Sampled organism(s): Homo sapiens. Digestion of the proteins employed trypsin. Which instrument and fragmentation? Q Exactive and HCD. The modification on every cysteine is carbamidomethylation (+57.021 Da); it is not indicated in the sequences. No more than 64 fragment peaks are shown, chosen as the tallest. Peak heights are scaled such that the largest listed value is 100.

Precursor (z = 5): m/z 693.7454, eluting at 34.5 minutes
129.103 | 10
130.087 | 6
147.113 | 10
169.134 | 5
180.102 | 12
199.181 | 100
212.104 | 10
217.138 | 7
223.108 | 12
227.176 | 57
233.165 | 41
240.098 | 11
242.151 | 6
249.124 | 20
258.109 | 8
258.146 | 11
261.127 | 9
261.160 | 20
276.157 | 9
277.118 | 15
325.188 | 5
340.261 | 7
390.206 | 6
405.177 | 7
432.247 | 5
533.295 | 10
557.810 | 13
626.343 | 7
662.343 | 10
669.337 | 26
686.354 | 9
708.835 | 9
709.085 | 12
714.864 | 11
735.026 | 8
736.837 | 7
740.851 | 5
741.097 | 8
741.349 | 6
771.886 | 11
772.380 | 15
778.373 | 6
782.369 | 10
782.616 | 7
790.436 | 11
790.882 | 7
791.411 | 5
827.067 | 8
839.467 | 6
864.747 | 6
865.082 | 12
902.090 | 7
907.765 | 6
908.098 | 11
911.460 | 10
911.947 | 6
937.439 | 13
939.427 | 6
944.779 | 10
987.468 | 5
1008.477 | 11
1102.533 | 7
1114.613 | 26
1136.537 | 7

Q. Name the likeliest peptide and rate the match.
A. IIIFEQENFQGHSHELNGPCPNLKETGVEK
P(correct): 99%

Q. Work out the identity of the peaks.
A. 147.113 is y1, 276.157 is y2, 432.247 is y4, 533.295 is y5, 662.343 is y6, 790.436 is y7, 1114.613 is y10, 557.810 is y10++, 686.354 is y12++, 714.864 is y13++, 771.886 is y14++, 735.026 is y20+++, 864.747 is y23+++, 907.765 is y24+++, 227.176 is b2, 340.261 is b3, 772.380 is b13++, 129.103 is y1-H2O, 130.087 is y1-NH3, 258.146 is y2-H2O, 199.181 is a2, 212.104 is int(PN), 233.165 is int(IF-CO), 240.098 is int(EQ-H2O), 249.124 is int(FE-CO), 258.109 is int(EQ), 261.160 is int(IF), 277.118 is int(FE), 325.188 is int(PNL), 390.206 is int(IFE), 405.177 is int(FEQ), 865.082 is y23+++ 13C, 908.098 is y24+++ 13C